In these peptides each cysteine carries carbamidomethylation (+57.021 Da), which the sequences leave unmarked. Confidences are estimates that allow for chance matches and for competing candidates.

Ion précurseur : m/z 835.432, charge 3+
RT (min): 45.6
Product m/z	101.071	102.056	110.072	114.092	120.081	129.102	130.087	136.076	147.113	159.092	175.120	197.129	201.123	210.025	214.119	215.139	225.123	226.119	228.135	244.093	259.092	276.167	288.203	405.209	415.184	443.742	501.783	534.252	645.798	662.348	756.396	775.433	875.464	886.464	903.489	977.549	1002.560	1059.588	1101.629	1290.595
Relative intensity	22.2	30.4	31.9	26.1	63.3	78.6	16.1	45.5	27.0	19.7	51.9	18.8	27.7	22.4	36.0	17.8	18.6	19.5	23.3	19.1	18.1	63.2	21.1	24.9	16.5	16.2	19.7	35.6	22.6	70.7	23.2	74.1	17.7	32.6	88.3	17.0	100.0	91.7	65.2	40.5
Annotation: 175.120 (y1 +R), 276.167 (y2 +T), 405.209 (y3 +E), 534.252 (y4 +E), 662.348 (y5 +K), 775.433 (y6 +I), 903.489 (y7 +Q), 1002.560 (y8 +V), 501.783 (y8++), 1101.629 (y9 +V), 214.119 (b2 +VN), 756.396 (b7), 1290.595 (b11), 645.798 (b11++), 886.464 (y7-NH3), 228.135 (internal-VQ), 244.093 (internal-NE), 259.092 (internal-EE), 101.071 (imm Q), 102.056 (imm E), 120.081 (imm F)
ID: VNEGEKVFEEEIVVQIKEETR (prob. 0.99)
Modified residues: none
Formula: C109H178N28O39
Calculated monoisotopic mass: 2503.2806 Da
Intensity explained: 63%
Bonds covered: 12 of 20
Protein's organism: Homo sapiens
Observed mass: 2503.274 Da

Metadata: The sample was sourced from Homo sapiens. The digestion used trypsin. Fragmentation = HCD.